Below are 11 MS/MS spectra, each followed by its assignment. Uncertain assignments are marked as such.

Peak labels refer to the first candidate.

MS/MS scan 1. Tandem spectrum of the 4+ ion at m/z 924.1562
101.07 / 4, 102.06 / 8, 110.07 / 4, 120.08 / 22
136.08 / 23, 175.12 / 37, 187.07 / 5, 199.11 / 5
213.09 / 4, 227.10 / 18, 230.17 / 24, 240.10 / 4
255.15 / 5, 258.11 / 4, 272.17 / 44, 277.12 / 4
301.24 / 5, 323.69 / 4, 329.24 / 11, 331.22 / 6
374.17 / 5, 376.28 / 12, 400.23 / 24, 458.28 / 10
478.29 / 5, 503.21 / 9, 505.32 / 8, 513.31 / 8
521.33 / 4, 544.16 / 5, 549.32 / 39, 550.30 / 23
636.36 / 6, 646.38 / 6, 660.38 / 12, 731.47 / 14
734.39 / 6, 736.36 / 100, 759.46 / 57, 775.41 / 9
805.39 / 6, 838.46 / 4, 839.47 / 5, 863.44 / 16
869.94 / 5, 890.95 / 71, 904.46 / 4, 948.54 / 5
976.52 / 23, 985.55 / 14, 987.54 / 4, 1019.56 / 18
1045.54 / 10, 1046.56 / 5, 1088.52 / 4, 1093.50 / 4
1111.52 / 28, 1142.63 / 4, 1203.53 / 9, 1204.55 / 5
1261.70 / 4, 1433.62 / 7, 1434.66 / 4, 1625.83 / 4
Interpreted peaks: 175.12 y1; 272.17 y2; 400.23 y3; 513.31 y4; 660.38 y5; 775.41 y6; 904.46 y7; 331.22 b1; 478.29 b2; 549.32 b3; 646.38 b4; 759.46 b5; 985.55 b7; 255.15 y2-NH3; 1203.53 y10-H3PO4; 1433.62 y12-H3PO4; 521.33 a3; 731.47 a5; 374.17 int PEF; 503.21 int PEFE; 101.07 imm(Q); 102.06 imm(E); 120.08 imm(F); 230.17 whole tag
Best hit: [TMT6plex]-TFAPLPEFEQEEDDGEVTEDS[Phospho]DEDFIQPR
P(correct): 95%
Competing matches: [TMT6plex]-TFAPLPEFEQEEDDGEVT[Phospho]EDSDEDFIQPR [5%]
The fragments leave the site open.
Precursor mass error: +5.1 ppm | Share of listed intensity explained: 43% | Organism: Rattus norvegicus | Order not fixed by the main ion series: P6-E7, F8-D22

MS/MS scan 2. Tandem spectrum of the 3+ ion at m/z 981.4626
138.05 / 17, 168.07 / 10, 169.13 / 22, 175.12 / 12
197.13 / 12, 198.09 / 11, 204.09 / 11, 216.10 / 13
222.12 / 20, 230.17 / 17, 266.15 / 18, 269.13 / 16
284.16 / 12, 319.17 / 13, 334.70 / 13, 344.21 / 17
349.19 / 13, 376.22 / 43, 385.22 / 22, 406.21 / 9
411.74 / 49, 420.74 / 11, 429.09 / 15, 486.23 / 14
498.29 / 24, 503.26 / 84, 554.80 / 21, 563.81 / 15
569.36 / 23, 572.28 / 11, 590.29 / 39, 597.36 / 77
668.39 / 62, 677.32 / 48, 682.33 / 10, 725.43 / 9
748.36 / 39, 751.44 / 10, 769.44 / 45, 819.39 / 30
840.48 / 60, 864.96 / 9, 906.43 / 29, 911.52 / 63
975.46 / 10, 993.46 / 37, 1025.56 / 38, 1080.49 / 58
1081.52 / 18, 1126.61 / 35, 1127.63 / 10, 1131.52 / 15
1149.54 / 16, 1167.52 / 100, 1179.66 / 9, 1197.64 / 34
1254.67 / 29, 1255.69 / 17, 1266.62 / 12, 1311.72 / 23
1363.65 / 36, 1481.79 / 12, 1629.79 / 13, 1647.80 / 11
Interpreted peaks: 175.12 y1; 319.17 y3; 406.21 y4; 503.26 y5; 590.29 y6; 677.32 y7; 748.36 y8; 819.39 y9; 906.43 y10; 993.46 y11; 1080.49 y12; 1167.52 y13; 1363.65 y15; 682.33 y15++; 344.21 b2; 498.29 b4; 597.36 b5; 668.39 b6; 769.44 b7; 840.48 b8; 911.52 b9; 1025.56 b10; 1126.61 b11; 1197.64 b12; 1254.67 b13; 486.23 y5-NH3; 572.28 y6-H2O; 569.36 a5; 975.46 prec-H2O+++; 169.13 int PV-CO; 197.13 int PV; 198.09 int NT-H2O; 216.10 int NT; 266.15 int PVS-H2O; 284.16 int PVS; 230.17 whole tag
Best hit: [TMT6plex]-GGPGVATAANTAGGTS[Phospho]PVSSSSAASSPSSGR
P(correct): 90%
Competing matches: [TMT6plex]-GGPGVATAANTAGGT[Phospho]SPVSSSSAASSPSSGR [5%]
The fragments leave the site open.
Precursor mass error: +1.4 ppm | Share of listed intensity explained: 72% | Organism: Rattus norvegicus | Order not fixed by the main ion series: G1-G2, P3-G4, G14-S16, P17-V18, S29-G30

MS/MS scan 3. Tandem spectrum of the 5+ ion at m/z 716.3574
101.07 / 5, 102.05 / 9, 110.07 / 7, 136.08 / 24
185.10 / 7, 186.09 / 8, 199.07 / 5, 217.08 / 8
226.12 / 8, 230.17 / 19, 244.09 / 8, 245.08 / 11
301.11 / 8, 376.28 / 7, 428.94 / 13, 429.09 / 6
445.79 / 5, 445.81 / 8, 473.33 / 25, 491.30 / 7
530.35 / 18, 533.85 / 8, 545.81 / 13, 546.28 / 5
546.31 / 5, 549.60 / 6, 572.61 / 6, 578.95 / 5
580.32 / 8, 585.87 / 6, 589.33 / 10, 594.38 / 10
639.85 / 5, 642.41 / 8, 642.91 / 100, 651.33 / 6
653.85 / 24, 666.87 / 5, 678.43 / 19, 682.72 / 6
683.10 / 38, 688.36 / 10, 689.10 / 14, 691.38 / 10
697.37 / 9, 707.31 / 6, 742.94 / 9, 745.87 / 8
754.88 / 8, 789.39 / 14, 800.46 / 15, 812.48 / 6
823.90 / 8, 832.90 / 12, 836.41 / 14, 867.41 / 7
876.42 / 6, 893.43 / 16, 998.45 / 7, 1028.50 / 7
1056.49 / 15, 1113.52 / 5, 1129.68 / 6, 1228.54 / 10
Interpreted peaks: 376.28 y1; 473.33 y2; 530.35 y5++; 594.38 y6++; 642.91 y7++; 428.94 y7+++; 678.43 y8++; 742.94 y9++; 800.46 y10++; 545.81 b6++; 589.33 b7++; 653.85 b8++; 697.37 b9++; 754.88 b10++; 585.87 y6-NH3++; 580.32 b7-H2O++; 688.36 b9-H2O++; 745.87 b10-H2O++; 789.39 b11-H3PO4++; 832.90 b12-H3PO4++; 876.42 b13-H3PO4++; 998.45 b15-H3PO4++; 199.07 int ES-H2O; 217.08 int ES; 226.12 int PQ; 245.08 int ED; 812.48 int PQTQK[TMT6plex]; 101.07 imm(Q); 102.05 imm(E); 230.17 whole tag
Best hit: [TMT6plex]-K[TMT6plex]AESSESESDS[Phospho]SSEDEAPQTQK[TMT6plex]PK[TMT6plex]
P(correct): 50%
Competing matches: [TMT6plex]-K[TMT6plex]AESSESES[Phospho]DSSSEDEAPQTQK[TMT6plex]PK[TMT6plex] [30%]; [TMT6plex]-K[TMT6plex]AESSESESDSS[Phospho]SEDEAPQTQK[TMT6plex]PK[TMT6plex] [10%]
The fragments leave the site open.
Organism: Rattus norvegicus

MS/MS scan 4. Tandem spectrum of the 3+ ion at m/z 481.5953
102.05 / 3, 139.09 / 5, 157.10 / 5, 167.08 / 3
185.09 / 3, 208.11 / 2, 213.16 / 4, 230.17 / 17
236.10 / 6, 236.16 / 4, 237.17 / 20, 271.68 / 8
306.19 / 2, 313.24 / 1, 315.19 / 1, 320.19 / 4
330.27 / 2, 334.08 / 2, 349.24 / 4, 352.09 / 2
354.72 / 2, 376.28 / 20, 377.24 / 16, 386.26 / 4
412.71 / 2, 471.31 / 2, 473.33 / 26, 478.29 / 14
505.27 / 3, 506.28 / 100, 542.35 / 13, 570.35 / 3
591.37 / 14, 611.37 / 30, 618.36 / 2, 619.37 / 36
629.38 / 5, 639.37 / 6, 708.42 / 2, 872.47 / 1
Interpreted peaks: 376.28 y1; 473.33 y2; 237.17 y2++; 412.71 y5++; 377.24 b1; 506.28 b2; 619.37 b3; 542.35 y3-H3PO4; 271.68 y3-H3PO4++; 629.38 y4-H3PO4; 315.19 y4-H3PO4++; 872.47 b6-H3PO4; 349.24 a1; 478.29 a2; 591.37 a3; 157.10 int PS-CO; 167.08 int PS-H2O; 185.09 int PS; 334.08 int PSS[Phospho]-H2O; 352.09 int PSS[Phospho]; 102.05 imm(E); 230.17 whole tag
Best hit: [TMT6plex]-FEIPSS[Phospho]PK[TMT6plex]
P(correct): 98%
Precursor mass error: +1.2 ppm | Share of listed intensity explained: 79% | Organism: Rattus norvegicus | Order not fixed by the main ion series: P4-S6

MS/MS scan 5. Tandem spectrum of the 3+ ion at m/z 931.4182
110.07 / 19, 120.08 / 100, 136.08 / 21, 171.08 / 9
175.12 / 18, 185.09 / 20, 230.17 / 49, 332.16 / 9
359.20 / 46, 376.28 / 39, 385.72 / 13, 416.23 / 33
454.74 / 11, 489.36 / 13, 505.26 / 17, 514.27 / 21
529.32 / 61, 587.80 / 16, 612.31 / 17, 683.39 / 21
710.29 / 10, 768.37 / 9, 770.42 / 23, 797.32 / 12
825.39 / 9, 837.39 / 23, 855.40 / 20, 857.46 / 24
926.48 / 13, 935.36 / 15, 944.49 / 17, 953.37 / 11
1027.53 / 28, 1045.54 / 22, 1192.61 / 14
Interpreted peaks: 175.12 y1; 359.20 y3; 710.29 y6; 797.32 y7; 416.23 b2; 529.32 b3; 683.39 b5; 770.42 b6; 857.46 b7; 944.49 b8; 1045.54 b9; 1192.61 b10; 612.31 y6-H3PO4; 953.37 y9-H3PO4; 926.48 b8-H2O; 1027.53 b9-H2O; 185.09 int SP; 120.08 imm(F); 230.17 whole tag
Best hit: [TMT6plex]-ADLPGSSSTFTTSFIS[Phospho]SSPSS[Phospho]PSR
P(correct): 35%
Competing matches: [TMT6plex]-ADLPGSSSTFTTSFISS[Phospho]SPSS[Phospho]PSR [30%]; [TMT6plex]-ADLPGSSSTFTTSFISSS[Phospho]PSS[Phospho]PSR [15%]; none of these [20%]
The fragments leave the site open.
Organism: Rattus norvegicus

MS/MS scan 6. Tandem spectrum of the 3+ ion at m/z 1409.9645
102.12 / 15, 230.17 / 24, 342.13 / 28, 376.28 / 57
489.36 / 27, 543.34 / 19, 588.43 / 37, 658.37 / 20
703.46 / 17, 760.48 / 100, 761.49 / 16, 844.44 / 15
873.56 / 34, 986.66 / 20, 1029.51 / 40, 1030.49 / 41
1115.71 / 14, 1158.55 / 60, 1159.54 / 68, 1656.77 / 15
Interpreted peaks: 376.28 y1; 489.36 y2; 588.43 y3; 703.46 y4; 760.48 y5; 873.56 y6; 986.66 y7; 1115.71 y8; 543.34 b3; 1029.51 b8; 1158.55 b9; 342.13 int DEP; 230.17 whole tag
Best hit: [TMT6plex]-ALENGEADEPS[Phospho]FSDPEDFVDDVS[Phospho]EEELLGDVLK[TMT6plex]
P(correct): 30%
Competing matches: [TMT6plex]-ALENGEADEPSFS[Phospho]DPEDFVDDVS[Phospho]EEELLGDVLK[TMT6plex] [30%]; [TMT6plex]-ALENGEADEPS[Phospho]FS[Phospho]DPEDFVDDVSEEELLGDVLK[TMT6plex] [25%]
The fragments leave the site open.
Organism: Rattus norvegicus

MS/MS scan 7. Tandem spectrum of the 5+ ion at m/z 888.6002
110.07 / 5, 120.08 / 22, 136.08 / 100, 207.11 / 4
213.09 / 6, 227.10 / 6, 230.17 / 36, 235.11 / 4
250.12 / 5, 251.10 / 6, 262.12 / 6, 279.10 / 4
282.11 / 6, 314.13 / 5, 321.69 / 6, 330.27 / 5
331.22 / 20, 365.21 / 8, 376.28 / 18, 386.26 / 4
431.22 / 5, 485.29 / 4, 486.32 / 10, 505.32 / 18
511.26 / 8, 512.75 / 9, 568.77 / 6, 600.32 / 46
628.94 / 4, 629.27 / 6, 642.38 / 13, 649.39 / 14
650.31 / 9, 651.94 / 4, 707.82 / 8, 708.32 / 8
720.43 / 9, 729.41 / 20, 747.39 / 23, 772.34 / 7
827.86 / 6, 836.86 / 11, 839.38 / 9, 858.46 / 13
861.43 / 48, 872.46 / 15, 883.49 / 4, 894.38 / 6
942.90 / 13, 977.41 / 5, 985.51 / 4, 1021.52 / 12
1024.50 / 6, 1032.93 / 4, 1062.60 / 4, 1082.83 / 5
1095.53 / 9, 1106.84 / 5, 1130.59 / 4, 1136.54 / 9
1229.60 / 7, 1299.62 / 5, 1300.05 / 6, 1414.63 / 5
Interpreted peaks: 376.28 y1; 505.32 y2; 642.38 y3; 321.69 y3++; 729.41 y4; 365.21 y4++; 858.46 y5; 1021.52 y6; 511.26 y6++; 1136.54 y7; 568.77 y7++; 650.31 y8++; 1414.63 y9; 707.82 y9++; 772.34 y10++; 836.86 y11++; 894.38 y12++; 942.90 y13++; 628.94 y13+++; 331.22 b1; 485.29 b3; 600.32 b4; 747.39 b5; 861.43 b6; 1024.50 b7; 1095.53 b8; 872.46 b11++; 985.51 b13++; 827.86 y11-H2O++; 977.41 y14-H3PO4++; 207.11 int YA-CO; 213.09 int PD; 227.10 int PE; 235.11 int YA; 251.10 int DY-CO; 262.12 int FN; 279.10 int DY; 314.13 int PES; 486.32 int QK[TMT6plex]; 649.39 int YQK[TMT6plex]; 720.43 int AYQK[TMT6plex]; 110.07 imm(H); 120.08 imm(F); 136.08 imm(Y); 230.17 whole tag; 629.27 y13+++ 13C; 708.32 y9++ 13C
Best hit: [TMT6plex]-TPGDFNYAYQK[TMT6plex]PESTTES[Phospho]PDEEDYDYESHEK[TMT6plex]
P(correct): 95%
Precursor mass error: +1.7 ppm | Share of listed intensity explained: 88% | Organism: Rattus norvegicus | Order not fixed by the main ion series: P2-G3, Y9-K11, P12-E13, S14-S18

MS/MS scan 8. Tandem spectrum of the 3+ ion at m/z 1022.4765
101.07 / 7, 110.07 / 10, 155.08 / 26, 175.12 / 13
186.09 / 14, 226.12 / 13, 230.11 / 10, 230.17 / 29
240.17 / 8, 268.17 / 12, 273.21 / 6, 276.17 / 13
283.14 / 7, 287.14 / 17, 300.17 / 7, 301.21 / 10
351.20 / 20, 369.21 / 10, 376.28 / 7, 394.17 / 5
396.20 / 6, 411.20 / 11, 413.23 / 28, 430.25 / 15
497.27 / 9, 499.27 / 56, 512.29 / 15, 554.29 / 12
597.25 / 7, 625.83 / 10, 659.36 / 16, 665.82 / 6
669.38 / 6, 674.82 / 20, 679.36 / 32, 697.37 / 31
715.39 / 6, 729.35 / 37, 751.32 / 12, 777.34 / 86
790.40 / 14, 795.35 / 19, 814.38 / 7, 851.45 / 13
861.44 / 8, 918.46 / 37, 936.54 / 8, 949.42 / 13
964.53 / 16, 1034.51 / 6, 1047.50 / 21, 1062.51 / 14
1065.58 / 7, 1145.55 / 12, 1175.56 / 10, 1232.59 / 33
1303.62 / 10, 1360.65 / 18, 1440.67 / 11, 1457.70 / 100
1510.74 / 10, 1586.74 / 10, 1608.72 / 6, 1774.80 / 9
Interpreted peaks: 175.12 y1; 276.17 y2; 413.23 y3; 512.29 y4; 659.36 y5; 790.40 y6; 861.44 y7; 918.46 y8; 1047.50 y9; 1175.56 y10; 1232.59 y11; 1303.62 y12; 1360.65 y13; 1457.70 y14; 729.35 y14++; 1586.74 y15; 1774.80 y17; 301.21 b1; 430.25 b2; 597.25 b3; 795.35 b5; 949.42 b7; 1062.51 b8; 1608.72 b13; 396.20 y3-NH3; 1440.67 y14-NH3; 499.27 b3-H3PO4; 697.37 b5-H3PO4; 777.34 b5-H2O; 851.45 b7-H3PO4; 964.53 b8-H3PO4; 1065.58 b9-H3PO4; 1145.55 b9-H2O; 1510.74 b13-H3PO4; 273.21 a1; 1034.51 a8; 155.08 int PG; 186.09 int QG; 226.12 int PGA; 230.11 int TQ; 268.17 int PGL; 283.14 int PGAG; 287.14 int TQG; 369.21 int TPGL; 411.20 int PGAGQ; 497.27 int PGLTQ; 554.29 int PGLTQG; 101.07 imm(Q); 110.07 imm(H); 230.17 whole tag
Best hit: [TMT6plex]-AES[Phospho]PTPGLTQGMEPGAGQEGAMFVHTR
P(correct): 99%
Precursor mass error: +2.9 ppm | Share of listed intensity explained: 86% | Organism: Rattus norvegicus | Order not fixed by the main ion series: P4-T5, P6-G7, T9-Q10, G11-M12

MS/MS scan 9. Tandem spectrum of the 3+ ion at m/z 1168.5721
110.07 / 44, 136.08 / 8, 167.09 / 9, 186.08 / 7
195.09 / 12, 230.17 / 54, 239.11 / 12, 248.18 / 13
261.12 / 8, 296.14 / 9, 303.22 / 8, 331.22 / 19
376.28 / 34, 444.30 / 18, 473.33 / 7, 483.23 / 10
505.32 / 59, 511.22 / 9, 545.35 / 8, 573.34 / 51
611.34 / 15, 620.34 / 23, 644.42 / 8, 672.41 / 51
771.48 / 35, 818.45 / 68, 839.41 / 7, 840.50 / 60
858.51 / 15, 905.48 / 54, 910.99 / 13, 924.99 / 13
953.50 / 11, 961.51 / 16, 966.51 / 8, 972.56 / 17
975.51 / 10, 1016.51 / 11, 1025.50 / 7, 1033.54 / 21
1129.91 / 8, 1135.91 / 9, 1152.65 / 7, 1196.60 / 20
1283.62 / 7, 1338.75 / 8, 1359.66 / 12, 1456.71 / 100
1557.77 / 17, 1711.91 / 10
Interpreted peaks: 376.28 y1; 505.32 y2; 620.34 y3; 818.45 y5; 905.48 y6; 1033.54 y7; 1196.60 y8; 1359.66 y9; 1456.71 y10; 1557.77 y11; 331.22 b1; 444.30 b2; 573.34 b3; 672.41 b4; 771.48 b5; 858.51 b6; 1016.51 y7-NH3; 1025.50 y17-H2O++; 840.50 b6-H2O; 1152.65 b9-H3PO4; 1338.75 b11-H3PO4; 1711.91 b16-H3PO4; 924.99 b17-H3PO4++; 975.51 b18-H3PO4++; 303.22 a1; 545.35 a3; 644.42 a4; 1135.91 prec-H3PO4+++; 167.09 int GH-CO; 195.09 int GH; 239.11 int HT; 261.12 int PY; 296.14 int GHT; 110.07 imm(H); 136.08 imm(Y); 230.17 whole tag
Best hit: [TMT6plex]-TLEVVSPS[Phospho]QSVTGSAGHTPYYQSPTDEK[TMT6plex]
P(correct): 40%
Competing matches: [TMT6plex]-TLEVVS[Phospho]PSQSVTGSAGHTPYYQSPTDEK[TMT6plex] [20%]; [TMT6plex]-TLEVVSPSQSVTGS[Phospho]AGHTPYYQSPTDEK[TMT6plex] [15%]; [TMT6plex]-TLEVVSPSQS[Phospho]VTGSAGHTPYYQSPTDEK[TMT6plex] [15%]
The fragments leave the site open.
Organism: Rattus norvegicus

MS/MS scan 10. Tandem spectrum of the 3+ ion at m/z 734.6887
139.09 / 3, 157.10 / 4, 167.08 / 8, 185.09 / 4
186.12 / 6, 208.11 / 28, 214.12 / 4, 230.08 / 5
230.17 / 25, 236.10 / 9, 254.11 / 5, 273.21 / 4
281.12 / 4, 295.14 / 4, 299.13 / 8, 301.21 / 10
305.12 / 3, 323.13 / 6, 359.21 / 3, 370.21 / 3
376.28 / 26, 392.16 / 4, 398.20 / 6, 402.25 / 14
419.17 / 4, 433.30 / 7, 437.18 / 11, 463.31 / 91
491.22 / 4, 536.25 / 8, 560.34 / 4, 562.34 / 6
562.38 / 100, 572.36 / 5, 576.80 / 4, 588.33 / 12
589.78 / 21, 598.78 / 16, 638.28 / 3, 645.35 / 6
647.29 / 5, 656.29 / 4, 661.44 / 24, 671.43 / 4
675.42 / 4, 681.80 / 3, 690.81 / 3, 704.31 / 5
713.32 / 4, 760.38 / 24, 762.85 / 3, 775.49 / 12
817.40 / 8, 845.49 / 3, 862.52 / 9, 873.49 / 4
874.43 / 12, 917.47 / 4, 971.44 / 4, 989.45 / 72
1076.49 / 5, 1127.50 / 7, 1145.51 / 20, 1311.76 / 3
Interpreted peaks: 376.28 y1; 463.31 y2; 562.38 y3; 661.44 y4; 775.49 y5; 862.52 y6; 301.21 b1; 402.25 b2; 588.33 b3; 645.35 b4; 760.38 b5; 817.40 b6; 874.43 b7; 989.45 b8; 1076.49 b9; 845.49 y6-NH3; 971.44 b8-H2O; 1145.51 b10-H3PO4; 273.21 a1; 560.34 a3; 157.10 int PS-CO; 167.08 int PS-H2O; 185.09 int PS; 186.12 int NV-CO; 214.12 int NV; 230.08 int GDG; 281.12 int PSN-H2O; 299.13 int PSN; 398.20 int PSNV; 230.17 whole tag
Best hit: [TMT6plex]-ATWGDGGDSS[Phospho]PSNVVSK[TMT6plex]
P(correct): 98%
Precursor mass error: +1.6 ppm | Share of listed intensity explained: 72% | Organism: Rattus norvegicus | Order not fixed by the main ion series: S10-P11

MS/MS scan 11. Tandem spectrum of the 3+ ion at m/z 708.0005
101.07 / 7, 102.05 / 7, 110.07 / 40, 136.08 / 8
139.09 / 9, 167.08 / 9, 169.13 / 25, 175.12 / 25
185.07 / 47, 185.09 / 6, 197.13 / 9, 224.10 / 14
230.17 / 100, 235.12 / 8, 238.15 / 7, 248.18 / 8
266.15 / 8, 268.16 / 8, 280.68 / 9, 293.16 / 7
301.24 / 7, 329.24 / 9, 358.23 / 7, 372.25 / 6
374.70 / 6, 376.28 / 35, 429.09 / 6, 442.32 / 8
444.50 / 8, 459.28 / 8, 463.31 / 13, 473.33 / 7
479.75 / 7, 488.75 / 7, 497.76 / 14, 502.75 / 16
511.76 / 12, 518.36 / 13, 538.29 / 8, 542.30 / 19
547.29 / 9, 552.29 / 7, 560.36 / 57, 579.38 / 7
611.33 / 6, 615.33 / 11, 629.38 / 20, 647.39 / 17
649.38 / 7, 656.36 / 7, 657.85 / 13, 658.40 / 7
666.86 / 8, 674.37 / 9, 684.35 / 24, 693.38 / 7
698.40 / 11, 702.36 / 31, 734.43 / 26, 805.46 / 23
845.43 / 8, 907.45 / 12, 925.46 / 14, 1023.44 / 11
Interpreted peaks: 376.28 y1; 463.31 y2; 560.36 y3; 280.68 y3++; 647.39 y4; 734.43 y5; 805.46 y6; 372.25 b2; 459.28 b3; 629.38 y4-H2O; 615.33 b5-H2O; 702.36 b6-H3PO4; 1023.44 b9-H3PO4; 268.16 int PVA; 230.17 whole tag
Best hit: [TMT6plex]-AASSSS[Phospho]PGS[Phospho]PVASSPSK[TMT6plex]
P(correct): 35%
Competing matches: [TMT6plex]-AASS[Phospho]SSPGS[Phospho]PVASSPSK[TMT6plex] [35%]; [TMT6plex]-AASSS[Phospho]SPGS[Phospho]PVASSPSK[TMT6plex] [30%]
The fragments leave the site open.
Organism: Rattus norvegicus

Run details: The sample derives from Rattus norvegicus. RIPA lysis, TCEP reduction, iodoacetamide alkylation, methanol/chloroform precipitation, trypsin/LysC digestion, TMT10plex labelling and pooling, TiO2 phosphopeptide enrichment; nano RP-LC MS/MS on an LTQ Orbitrap Elite with C18 PepMap columns. Proteolysis: trypsin. Instrument used: LTQ Orbitrap Elite.